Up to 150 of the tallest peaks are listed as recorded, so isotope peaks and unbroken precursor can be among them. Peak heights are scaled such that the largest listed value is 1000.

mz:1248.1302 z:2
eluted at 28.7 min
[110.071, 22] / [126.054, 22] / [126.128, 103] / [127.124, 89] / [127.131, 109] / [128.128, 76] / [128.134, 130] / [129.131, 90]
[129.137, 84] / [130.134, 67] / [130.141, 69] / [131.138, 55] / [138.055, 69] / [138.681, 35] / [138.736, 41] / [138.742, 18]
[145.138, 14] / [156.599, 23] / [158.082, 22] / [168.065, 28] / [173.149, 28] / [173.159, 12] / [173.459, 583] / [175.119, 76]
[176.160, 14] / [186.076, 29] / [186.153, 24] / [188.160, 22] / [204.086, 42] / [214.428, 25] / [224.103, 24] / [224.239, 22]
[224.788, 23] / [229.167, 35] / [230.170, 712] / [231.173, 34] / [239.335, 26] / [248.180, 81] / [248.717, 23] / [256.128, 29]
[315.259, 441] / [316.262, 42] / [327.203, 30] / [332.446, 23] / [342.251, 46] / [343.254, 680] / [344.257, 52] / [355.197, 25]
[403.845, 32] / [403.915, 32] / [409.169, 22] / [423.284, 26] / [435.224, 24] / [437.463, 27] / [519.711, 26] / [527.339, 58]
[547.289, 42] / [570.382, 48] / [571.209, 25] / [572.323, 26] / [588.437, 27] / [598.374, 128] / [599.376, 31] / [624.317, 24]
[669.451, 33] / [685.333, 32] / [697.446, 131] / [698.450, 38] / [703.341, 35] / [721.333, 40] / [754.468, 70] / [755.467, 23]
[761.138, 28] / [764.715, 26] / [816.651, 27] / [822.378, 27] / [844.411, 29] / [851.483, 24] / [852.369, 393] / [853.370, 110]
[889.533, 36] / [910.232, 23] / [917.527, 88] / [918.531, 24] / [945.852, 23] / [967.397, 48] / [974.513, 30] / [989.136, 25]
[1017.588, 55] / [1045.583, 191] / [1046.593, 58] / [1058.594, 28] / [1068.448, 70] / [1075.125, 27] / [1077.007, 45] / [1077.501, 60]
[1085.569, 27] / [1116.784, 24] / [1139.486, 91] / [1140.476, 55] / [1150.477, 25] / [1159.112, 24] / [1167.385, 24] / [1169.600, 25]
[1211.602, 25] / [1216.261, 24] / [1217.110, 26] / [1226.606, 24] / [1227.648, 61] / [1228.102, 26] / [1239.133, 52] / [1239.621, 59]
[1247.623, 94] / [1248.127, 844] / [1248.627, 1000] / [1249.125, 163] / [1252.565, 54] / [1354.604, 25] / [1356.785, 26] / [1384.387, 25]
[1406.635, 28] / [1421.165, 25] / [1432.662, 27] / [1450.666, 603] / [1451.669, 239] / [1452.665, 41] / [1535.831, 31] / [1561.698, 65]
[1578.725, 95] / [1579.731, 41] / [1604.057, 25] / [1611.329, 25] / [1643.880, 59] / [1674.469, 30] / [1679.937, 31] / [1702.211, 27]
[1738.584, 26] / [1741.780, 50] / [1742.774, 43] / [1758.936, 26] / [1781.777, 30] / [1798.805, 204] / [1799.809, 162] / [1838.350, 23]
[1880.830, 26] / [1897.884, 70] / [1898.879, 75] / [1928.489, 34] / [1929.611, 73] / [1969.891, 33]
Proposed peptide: [TMT6plex]-IPSAVGYQPTLATDMGTMQER
How sure: 99%
Formula: C104[13C]4H176N27[15N]O35S2; Calculated monoisotopic mass: 2494.2399 Da; Bond coverage: 14 of 20; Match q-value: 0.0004; Protein: ATP synthase F(1) complex subunit beta, mitochondrial (ATP5F1B, P06576); Protein positions: 325-345; Neutral mass: 2494.246 Da
Fragment assignments: 126.128 reporter ion, 127.124 reporter ion, 127.131 reporter ion, 128.128 reporter ion, 128.134 reporter ion, 129.131 reporter ion, 129.137 reporter ion, 130.134 reporter ion, 130.141 reporter ion, 131.138 reporter ion, 175.119 y(1), 230.170 whole tag, 231.173 whole tag 13C, 256.128 PSA internal, 315.259 a(1), 316.262 a(1) 13C, 343.254 b(1), 344.257 b(1) 13C, 355.197 PSAV internal, 527.339 b(3), 570.382 a(4), 598.374 b(4), 599.376 b(4) 13C, 669.451 a(5), 697.446 b(5), 698.450 b(5) 13C, 721.333 y(6), 754.468 b(6), 755.467 b(6) 13C, 852.369 y(7), 853.370 y(7) 13C, 889.533 a(7), 917.527 b(7), 918.531 b(7) 13C, 967.397 y(8), 1017.588 a(8), 1045.583 b(8), 1046.593 b(8) 13C, 1068.448 y(9), 1077.007 y(20)^2+, 1077.501 y(20)^2+ 13C, 1139.486 y(10), 1239.133 precursor-H2O^2+, 1248.127 precursor^2+, 1248.627 precursor^2+ 13C, 1249.125 precursor^2+ 13C2, 1252.565 y(11), 1356.785 b(11), 1432.662 y(13)-H2O, 1450.666 y(13), 1451.669 y(13) 13C, 1452.665 y(13) 13C2, 1561.698 y(14)-NH3, 1578.725 y(14), 1579.731 y(14) 13C, 1643.880 b(14), 1741.780 y(15), 1742.774 y(15) 13C, 1781.777 y(16)-NH3, 1798.805 y(16), 1799.809 y(16) 13C, 1880.830 y(17)-NH3, 1897.884 y(17), 1898.879 y(17) 13C

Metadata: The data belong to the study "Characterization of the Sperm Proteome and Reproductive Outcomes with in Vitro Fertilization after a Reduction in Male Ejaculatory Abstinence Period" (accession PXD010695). This sample is of Homo sapiens origin. Sample conditions: material: sperm from semen; clinical group: normal. Proteins were proteolysed with trypsin. The instrument was Orbitrap Fusion, and the fragmentation method was HCD.